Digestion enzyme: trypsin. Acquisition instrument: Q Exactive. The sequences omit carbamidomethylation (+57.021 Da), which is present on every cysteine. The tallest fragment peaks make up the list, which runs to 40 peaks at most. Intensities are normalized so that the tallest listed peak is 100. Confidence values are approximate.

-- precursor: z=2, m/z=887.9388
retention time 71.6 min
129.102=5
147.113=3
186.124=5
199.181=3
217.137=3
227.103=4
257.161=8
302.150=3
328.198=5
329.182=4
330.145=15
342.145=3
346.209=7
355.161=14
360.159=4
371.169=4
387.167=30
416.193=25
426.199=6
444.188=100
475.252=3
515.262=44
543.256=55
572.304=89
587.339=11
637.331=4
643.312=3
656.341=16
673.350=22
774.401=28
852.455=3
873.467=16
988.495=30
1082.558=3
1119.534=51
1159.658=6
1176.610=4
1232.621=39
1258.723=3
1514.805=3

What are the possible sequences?
(pyro)-QFAGGVIMDVTTPEQAK
Estimated confidence: 0.99

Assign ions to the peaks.
444.188,b(5)
572.304,y(5)
543.256,b(6)
1119.534,y(10)
515.262,a(6)
1232.621,y(11)
988.495,y(9)
387.167,b(4)
774.401,y(7)
416.193,a(5)
673.350,y(6)
656.341,b(7)
873.467,y(8)
330.145,b(3)
355.161,internal PEQ
346.209,y(3)
426.199,internal PEQA
328.198,y(3)-H2O
129.102,y(1)-H2O
360.159,internal IMD
329.182,y(3)-NH3
227.103,internal PE
147.113,y(1)
302.150,a(3)
475.252,y(4)

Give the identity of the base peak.
Peak m/z 444.188 -> b(5): the first 5 residues (QFAGG), charge 1+.

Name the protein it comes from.
Pyridoxal 5'-phosphate synthase subunit PdxS (pdxS, A0A0B7GZH6, Treponema phagedenis), residues 10 to 26.

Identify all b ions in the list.
b3, b4, b5, b6 and b7.

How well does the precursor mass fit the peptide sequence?
The expected m/z is 887.9376, making the error +1.3 ppm.